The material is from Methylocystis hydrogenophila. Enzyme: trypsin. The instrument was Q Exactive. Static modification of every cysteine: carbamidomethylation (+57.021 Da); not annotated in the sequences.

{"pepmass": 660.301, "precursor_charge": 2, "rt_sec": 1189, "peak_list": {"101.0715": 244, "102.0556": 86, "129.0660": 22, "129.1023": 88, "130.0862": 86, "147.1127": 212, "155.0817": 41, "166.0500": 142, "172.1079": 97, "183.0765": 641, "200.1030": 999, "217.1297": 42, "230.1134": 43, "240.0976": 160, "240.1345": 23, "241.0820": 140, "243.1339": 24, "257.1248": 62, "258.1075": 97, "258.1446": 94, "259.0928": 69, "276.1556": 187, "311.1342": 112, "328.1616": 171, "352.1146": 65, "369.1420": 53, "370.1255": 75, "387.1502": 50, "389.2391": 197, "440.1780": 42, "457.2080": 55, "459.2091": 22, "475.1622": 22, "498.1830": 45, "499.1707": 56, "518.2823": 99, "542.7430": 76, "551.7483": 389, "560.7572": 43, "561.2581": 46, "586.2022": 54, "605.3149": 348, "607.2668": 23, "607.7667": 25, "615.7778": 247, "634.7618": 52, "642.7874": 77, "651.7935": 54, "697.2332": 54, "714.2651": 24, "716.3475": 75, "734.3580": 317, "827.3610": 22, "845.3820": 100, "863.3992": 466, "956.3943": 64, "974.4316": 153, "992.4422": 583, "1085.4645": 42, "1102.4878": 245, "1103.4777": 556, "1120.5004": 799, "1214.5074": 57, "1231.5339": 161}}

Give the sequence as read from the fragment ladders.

The precursor ion (m/z 660.301, charge 2+) has a neutral mass of 1318.587 Da.

y series, C-terminal residue first, counted from water plus a proton (19.018):
y1 147.1127: +128.0949 = K
y2 276.1556: +129.0429 = E
y3 389.2391: +113.0835 = L/I
y4 518.2823: +129.0432 = E
y5 605.3149: +87.0326 = S
y6 734.3580: +129.0431 = E
y7 863.3992: +129.0412 = E
y8 992.4422: +129.0430 = E
y9 1120.5004: +128.0582 = Q
Gap between the last y ion and the whole peptide (MH+): 199.09 = a gap consistent with A + Q

b ladder, starting at 1.007 for a proton, read from the N-terminus:
b2 200.1030: +199.0957 = a gap consistent with A + Q
b3 328.1616: +128.0586 = Q
b4 457.2080: +129.0464 = E

These singly charged ions give only part of the sequence: [199.0957]QEEESELEK. L stands for leucine or isoleucine, which have the same mass.

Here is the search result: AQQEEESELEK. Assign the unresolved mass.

AQ weighs 199.096, for the gap of 199.0957.
Calculated mass 1318.589 Da; observed 1318.587 Da.

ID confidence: 99%
Labelled peaks:
- b2, 200.10
- y9, 1120.50
- b2-NH3, 183.08
- y8, 992.44
- y9-NH3, 1103.48
- y7, 863.40
- y9-H2O++, 551.75
- y5, 605.31
- y6, 734.36
- y10-H2O++, 615.78
- y9-H2O, 1102.49
- imm. Q, 101.07
- y1, 147.11
- y3, 389.24
- y2, 276.16
- b3, 328.16
- y10-NH3, 1231.53
- int. QE-H2O, 240.10
- y8-H2O, 974.43
- int. EE-H2O, 241.08
- b3-NH3, 311.13
- y7-H2O, 845.38
- y4, 518.28
- int. QE, 258.11
- a2, 172.11
- y2-H2O, 258.14
- y1-H2O, 129.10
- y1-NH3, 130.09
- imm. E, 102.06
- y6-H2O, 716.35
- int. EE, 259.09
- int. QQ, 257.12
- b4, 457.21
- precursor-NH3++, 651.79
- int. QEE-H2O, 369.14
- int. QEE, 387.15
- y9++ M+1, 561.26
- y9++, 560.76
- int. QE-CO, 230.11
- b4-NH3, 440.18
- int. EL, 243.13
- int. ESEL, 459.21